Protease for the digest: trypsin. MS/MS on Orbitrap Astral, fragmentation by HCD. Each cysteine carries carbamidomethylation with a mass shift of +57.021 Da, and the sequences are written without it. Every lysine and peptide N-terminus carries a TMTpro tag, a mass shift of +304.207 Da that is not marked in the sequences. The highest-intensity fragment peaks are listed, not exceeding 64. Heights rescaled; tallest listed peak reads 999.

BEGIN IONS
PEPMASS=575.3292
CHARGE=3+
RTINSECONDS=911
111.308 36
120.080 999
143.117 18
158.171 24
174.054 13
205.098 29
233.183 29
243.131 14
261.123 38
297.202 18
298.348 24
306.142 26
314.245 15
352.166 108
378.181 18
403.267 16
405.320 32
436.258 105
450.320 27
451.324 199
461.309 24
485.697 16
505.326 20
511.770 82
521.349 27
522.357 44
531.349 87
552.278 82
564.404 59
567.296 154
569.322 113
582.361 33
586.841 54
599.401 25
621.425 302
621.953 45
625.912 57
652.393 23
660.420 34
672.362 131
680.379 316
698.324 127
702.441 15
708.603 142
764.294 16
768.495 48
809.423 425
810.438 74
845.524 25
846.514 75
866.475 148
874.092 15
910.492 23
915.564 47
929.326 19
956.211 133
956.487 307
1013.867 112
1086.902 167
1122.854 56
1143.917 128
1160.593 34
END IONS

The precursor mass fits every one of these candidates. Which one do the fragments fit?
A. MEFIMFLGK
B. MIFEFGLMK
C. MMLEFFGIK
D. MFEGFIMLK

C, namely MMLEFFGIK. The number of matched b and y ions is 5 for A, 3 for B, 11 for C and 4 for D.

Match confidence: secure, 99%
Peak labels:
m/z 120.080: immonium F
m/z 809.423: b4
m/z 680.379: b3
m/z 956.487: b5
m/z 621.425: y3
m/z 451.324: y1
m/z 567.296: b2
m/z 569.322: prec-H2O 3+
m/z 352.166: int(FFG)
m/z 436.258: b1
m/z 564.404: y2
m/z 768.495: y4
m/z 915.564: y5
m/z 1160.593: b7
m/z 205.098: int(FG)